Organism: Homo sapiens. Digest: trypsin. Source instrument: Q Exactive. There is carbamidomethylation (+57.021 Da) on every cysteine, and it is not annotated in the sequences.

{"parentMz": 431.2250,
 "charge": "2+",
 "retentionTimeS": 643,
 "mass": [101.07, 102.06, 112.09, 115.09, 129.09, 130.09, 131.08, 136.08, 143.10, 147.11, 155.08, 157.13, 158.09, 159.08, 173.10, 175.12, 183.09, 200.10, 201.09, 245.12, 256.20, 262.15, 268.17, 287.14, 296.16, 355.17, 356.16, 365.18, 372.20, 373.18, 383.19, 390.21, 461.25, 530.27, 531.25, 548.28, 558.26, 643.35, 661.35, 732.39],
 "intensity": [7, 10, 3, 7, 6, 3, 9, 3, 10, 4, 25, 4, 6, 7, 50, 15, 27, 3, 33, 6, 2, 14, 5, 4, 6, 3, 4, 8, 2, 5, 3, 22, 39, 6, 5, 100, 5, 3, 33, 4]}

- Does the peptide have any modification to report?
  Modifications to report: none.

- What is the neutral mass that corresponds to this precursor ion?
  860.435 Da, calculated as (m/z − 1.00728) × 2.

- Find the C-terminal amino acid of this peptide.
  R, arginine.

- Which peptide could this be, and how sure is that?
  EALSAQSR (secure)

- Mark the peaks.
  [(175.12, "y1"), (262.15, "y2"), (390.21, "y3"), (461.25, "y4"), (548.28, "y5"), (661.35, "y6"), (158.09, "y1-NH3"), (245.12, "y2-NH3"), (372.20, "y3-H2O"), (373.18, "y3-NH3"), (530.27, "y5-H2O"), (531.25, "y5-NH3"), (643.35, "y6-H2O"), (296.16, "b3-H2O"), (383.19, "b4-H2O"), (102.06, "a1"), (131.08, "internal SA-CO"), (159.08, "internal SA"), (200.10, "internal AQ"), (287.14, "internal SAQ"), (101.07, "immonium Q"), (112.09, "immonium R-NH3")]